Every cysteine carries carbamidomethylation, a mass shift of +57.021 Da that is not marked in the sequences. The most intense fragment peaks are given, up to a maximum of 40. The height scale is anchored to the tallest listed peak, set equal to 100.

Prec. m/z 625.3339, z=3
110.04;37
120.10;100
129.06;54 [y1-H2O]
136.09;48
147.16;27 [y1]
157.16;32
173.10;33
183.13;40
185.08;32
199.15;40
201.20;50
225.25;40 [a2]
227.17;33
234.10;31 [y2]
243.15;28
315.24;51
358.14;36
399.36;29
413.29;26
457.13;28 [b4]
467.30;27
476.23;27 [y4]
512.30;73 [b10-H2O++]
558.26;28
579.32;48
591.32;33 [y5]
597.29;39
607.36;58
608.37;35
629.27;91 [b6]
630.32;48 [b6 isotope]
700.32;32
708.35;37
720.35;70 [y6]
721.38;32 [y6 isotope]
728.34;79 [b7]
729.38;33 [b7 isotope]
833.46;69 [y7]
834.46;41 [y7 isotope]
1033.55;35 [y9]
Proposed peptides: {"(+26)-ILGM(ox)GDVLSLIEDIESK": 0.70}
Measured neutral mass: 1872.980 Da

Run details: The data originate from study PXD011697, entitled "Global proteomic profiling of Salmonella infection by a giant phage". The analysed material came from Salmonella phage SPN3US. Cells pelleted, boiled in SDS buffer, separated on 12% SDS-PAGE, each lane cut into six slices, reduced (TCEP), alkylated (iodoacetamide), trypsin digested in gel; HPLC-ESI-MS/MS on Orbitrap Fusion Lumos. Recorded for this sample: material: cells; medium: M9CA medium with glucose. Proteolysis was carried out with trypsin. Tandem mass spectra were obtained on Orbitrap Fusion Lumos. Fragment m/z values are accurate only to about 0.5.